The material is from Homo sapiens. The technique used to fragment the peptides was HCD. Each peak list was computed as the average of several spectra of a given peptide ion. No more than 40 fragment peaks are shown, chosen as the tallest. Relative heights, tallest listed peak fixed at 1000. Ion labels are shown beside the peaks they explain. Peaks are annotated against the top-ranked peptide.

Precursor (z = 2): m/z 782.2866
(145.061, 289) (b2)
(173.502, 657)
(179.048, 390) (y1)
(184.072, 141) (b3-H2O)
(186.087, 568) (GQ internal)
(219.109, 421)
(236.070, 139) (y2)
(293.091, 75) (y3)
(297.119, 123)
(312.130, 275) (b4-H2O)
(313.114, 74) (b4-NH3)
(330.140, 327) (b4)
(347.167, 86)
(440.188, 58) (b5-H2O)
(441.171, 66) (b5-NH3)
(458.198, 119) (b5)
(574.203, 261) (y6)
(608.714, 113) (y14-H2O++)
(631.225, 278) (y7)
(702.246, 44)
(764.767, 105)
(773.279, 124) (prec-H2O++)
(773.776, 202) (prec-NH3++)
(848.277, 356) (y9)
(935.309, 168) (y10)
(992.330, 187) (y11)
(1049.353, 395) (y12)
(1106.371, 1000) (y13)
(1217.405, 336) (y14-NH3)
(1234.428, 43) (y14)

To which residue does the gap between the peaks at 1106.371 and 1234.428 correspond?
A difference of 128.057 is observed; it matches glutamine (Q), residue mass 128.059.

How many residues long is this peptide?
Its length is 18 residues.

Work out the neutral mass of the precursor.
1562.559 Da. Working: subtract the proton mass 1.00728 from the m/z, then multiply by 2.

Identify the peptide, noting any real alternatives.
GSGQQGGGSGC(cam)GHGSGGC(cam)
Confidence in the match: 99%

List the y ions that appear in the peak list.
y1, y2, y3, y6, y7, y9, y10, y11, y12, y13 and y14.

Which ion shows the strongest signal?
m/z 1106.371 = y13; the last 13 residues (GGGSGCGHGSGGC), charge 1+.

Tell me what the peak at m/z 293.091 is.
That peak, m/z 293.091, is y3: the last 3 residues (GGC), charge 1+.

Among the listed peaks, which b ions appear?
b2, b4 and b5.